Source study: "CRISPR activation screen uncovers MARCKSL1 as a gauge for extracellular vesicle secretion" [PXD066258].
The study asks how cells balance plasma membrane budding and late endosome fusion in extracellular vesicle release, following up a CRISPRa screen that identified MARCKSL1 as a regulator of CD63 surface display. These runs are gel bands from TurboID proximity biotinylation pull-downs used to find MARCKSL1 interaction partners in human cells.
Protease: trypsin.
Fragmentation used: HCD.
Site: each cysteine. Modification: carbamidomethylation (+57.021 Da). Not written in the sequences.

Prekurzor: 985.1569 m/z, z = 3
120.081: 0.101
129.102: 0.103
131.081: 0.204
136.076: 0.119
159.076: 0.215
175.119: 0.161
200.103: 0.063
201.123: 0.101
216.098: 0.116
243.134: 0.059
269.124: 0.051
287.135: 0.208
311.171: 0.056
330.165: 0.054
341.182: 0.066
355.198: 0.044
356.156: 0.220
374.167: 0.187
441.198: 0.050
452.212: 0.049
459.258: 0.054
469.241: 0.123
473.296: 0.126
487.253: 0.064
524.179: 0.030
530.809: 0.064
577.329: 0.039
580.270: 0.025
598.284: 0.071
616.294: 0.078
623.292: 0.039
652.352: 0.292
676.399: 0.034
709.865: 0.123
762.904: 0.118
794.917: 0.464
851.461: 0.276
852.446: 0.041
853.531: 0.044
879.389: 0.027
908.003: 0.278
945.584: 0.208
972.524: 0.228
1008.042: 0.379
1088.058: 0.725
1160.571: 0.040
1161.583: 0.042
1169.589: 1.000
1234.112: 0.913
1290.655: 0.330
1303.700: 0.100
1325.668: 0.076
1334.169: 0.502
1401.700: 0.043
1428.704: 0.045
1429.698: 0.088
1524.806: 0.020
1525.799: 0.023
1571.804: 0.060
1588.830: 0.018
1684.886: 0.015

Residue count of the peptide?
A total of 26 residues.

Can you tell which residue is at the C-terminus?
R (arginine).

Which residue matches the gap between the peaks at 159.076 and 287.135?
Delta = 128.059; match: glutamine (Q) (residue mass 128.059).

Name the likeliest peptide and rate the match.
SAQSLEYCAELLGLDQDDLRVSLTTR
Posterior probability: 99%
Lower-ranked matches: none close

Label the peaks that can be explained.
{"131.081": "a2", "136.076": "immonium Y", "159.076": "b2", "175.119": "y1", "200.103": "int. AQ", "201.123": "int. SL", "216.098": "int. QS", "243.134": "int. LE", "269.124": "b3-18", "287.135": "b3", "330.165": "int. SLE", "356.156": "b4-18", "374.167": "b4", "459.258": "a5", "469.241": "b5-18", "473.296": "y8^2", "487.253": "b5", "524.179": "int. EYCA", "530.809": "y9^2", "577.329": "y5", "598.284": "b6-18", "616.294": "b6", "652.352": "y11^2", "676.399": "y6", "709.865": "y12^2", "794.917": "y14^2", "851.461": "y15^2", "908.003": "y16^2", "945.584": "y8", "972.524": "y17^2", "1008.042": "y18^2", "1088.058": "y19^2", "1169.589": "y20^2", "1234.112": "y21^2", "1290.655": "y22^2", "1303.700": "y11", "1334.169": "y23^2", "1401.700": "y12-17", "1571.804": "y14-17", "1588.830": "y14", "1684.886": "y15-17"}

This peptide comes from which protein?
Unconventional myosin-VI (MYO6, Q9UM54), residues 368 to 393.

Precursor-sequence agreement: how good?
The error is -0.3 ppm relative to the theoretical m/z of 985.1572.

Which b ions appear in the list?
b2, b3, b4, b5 and b6.